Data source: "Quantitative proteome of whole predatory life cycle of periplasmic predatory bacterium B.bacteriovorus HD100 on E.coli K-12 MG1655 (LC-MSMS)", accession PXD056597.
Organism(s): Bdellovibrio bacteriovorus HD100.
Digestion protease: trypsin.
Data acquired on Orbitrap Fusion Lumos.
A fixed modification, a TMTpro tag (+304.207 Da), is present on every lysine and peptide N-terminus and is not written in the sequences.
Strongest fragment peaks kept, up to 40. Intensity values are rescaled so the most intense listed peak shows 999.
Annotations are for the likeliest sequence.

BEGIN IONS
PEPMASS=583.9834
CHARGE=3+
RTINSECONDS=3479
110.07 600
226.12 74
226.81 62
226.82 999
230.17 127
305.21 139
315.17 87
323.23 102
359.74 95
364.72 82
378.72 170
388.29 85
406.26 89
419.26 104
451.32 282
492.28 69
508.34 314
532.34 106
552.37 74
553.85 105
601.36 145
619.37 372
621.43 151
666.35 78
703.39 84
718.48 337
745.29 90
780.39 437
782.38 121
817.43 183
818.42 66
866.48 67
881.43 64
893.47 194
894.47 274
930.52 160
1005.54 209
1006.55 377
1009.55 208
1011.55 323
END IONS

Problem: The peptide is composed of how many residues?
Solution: Its length is 12 residues.

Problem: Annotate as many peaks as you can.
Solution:
y7 881.43
y11²⁺ 666.35
b2 532.34
b3 619.37
b4²⁺ 378.72
b6²⁺ 492.28
y6-CH4SO 703.39
y7-CH4SO 817.43
y8-CH4SO 930.52
b3-H2O 601.36
imm(H) 110.07
tag ion 305.21

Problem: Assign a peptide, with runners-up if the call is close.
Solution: NLSHLNFQM(ox)AVR
Probability: 0.99
Probable second peptide in the scan: TMENLHPLGK (3+), giving y1 451.32, y2 508.34, y3 621.43, y4 718.48, b4 780.39, b5 893.47